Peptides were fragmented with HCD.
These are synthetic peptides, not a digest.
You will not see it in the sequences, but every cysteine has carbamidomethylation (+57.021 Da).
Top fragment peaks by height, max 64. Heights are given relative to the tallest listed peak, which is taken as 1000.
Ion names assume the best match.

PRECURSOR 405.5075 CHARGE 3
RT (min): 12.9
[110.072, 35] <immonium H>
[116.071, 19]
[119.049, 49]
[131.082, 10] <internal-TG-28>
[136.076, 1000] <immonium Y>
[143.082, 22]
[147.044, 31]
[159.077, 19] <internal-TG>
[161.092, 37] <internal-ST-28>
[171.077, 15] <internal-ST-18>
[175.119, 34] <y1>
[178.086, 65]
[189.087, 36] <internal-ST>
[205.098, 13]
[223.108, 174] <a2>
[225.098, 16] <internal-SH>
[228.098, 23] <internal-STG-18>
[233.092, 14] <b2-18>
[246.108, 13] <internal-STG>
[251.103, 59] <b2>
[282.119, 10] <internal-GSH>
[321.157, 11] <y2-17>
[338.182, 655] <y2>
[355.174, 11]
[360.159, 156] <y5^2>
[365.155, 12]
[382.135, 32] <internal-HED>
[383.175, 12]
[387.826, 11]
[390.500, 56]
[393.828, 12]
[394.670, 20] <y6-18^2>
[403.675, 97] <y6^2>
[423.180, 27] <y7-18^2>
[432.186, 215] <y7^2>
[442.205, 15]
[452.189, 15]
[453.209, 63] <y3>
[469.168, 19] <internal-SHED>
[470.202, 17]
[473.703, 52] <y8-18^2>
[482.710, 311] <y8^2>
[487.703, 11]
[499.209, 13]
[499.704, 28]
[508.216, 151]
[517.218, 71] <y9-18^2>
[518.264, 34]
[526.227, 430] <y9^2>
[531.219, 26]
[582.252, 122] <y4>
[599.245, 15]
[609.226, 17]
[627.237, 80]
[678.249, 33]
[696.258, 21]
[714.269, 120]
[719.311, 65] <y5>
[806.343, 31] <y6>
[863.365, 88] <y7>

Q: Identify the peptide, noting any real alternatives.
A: YSTGSHEDYR
Probability correct: 0.99

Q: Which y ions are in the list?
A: y1, y2, y3, y4, y5, y6, y7, y8 and y9.

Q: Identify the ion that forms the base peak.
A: Ion immonium Y is the peak at m/z 136.076: the immonium ion of tyrosine.

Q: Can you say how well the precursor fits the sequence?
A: Calculation gives m/z 405.5073, hence an error of +0.6 ppm.

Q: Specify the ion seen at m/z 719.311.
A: The peak at m/z 719.311 is the ion y5, which here means the last 5 residues (HEDYR), charge 1+.